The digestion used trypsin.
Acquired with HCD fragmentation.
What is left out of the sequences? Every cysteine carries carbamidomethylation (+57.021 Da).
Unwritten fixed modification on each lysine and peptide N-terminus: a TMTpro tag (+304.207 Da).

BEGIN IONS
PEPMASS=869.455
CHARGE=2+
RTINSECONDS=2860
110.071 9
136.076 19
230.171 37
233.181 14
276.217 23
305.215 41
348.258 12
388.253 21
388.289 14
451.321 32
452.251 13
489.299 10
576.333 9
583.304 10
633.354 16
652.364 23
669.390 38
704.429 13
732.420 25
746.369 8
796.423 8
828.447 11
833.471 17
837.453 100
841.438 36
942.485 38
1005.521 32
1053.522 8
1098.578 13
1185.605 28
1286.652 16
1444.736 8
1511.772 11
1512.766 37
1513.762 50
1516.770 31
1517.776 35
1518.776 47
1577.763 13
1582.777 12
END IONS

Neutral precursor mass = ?
1736.895 Da, i.e. (m/z − 1.00728) × 2.

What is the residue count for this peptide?
Residues: 10.

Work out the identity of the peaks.
- intact tag, 305.22
- y1, 451.32
- b1, 452.25
- b2-CH4SO, 489.30
- b3-CH4SO, 576.33
- b4-CH4SO, 633.35
- y2-NH3, 652.36
- y2, 669.39
- b5-CH4SO, 732.42
- b5, 796.42
- b6-CH4SO, 833.47
- precursor-CH4SO(2+), 837.45
- y4, 841.44
- y5, 942.49
- b8-CH4SO, 1005.52
- y7, 1098.58
- y8, 1185.61
- y9, 1286.65

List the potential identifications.
M[Oxidation]TSGVTGDW[Dioxidation]K [0.90]